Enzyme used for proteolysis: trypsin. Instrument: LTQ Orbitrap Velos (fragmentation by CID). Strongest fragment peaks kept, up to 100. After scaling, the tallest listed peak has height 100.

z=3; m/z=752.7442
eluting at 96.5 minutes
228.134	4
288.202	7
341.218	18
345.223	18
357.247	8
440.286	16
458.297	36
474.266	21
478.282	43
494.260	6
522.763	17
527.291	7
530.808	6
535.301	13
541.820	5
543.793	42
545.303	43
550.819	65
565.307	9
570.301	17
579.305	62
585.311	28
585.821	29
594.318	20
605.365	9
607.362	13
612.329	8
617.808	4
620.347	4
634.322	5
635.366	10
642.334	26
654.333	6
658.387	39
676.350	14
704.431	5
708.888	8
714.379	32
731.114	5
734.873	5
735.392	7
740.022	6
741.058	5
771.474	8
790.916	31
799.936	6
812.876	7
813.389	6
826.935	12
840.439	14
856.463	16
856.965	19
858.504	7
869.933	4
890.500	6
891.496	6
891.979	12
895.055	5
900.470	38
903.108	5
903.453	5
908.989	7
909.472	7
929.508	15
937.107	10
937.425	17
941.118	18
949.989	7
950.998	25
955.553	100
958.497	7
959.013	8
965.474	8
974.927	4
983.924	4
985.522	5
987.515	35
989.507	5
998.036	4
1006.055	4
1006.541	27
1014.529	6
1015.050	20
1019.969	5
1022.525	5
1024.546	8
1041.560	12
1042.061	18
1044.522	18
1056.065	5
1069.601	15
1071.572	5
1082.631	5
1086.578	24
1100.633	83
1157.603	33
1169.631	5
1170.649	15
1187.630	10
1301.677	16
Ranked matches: {"VQLVGDDLFVTNPSILAEGIR": "99%"}
Mods: none; Chemical formula: C101H166N26O32; Theoretical neutral mass: 2255.2161 Da; Cleavages seen: 16 of 20; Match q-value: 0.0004
Ion assignments:
228.13,b(2)
288.20,y(2)
341.22,b(3)
345.22,y(3)
440.29,b(4)
474.27,y(4)
478.28,y(9)^2
527.29,y(5)-18
535.30,y(10)^2
545.30,y(5)
585.82,y(11)^2
594.32,b(6)-18
612.33,b(6)
635.37,y(12)^2
658.39,y(6)
708.89,y(13)^2
771.47,y(7)
840.44,b(8)
858.50,y(8)
900.47,y(17)-17^2
949.99,y(18)-17^2
955.55,y(9)
958.50,y(18)^2
987.52,b(9)
1006.06,y(19)-18^2
1006.54,y(19)-17^2
1015.05,y(19)^2
1069.60,y(10)
1086.58,b(10)
1169.63,b(11)-18
1170.65,y(11)
1187.63,b(11)
1301.68,b(12)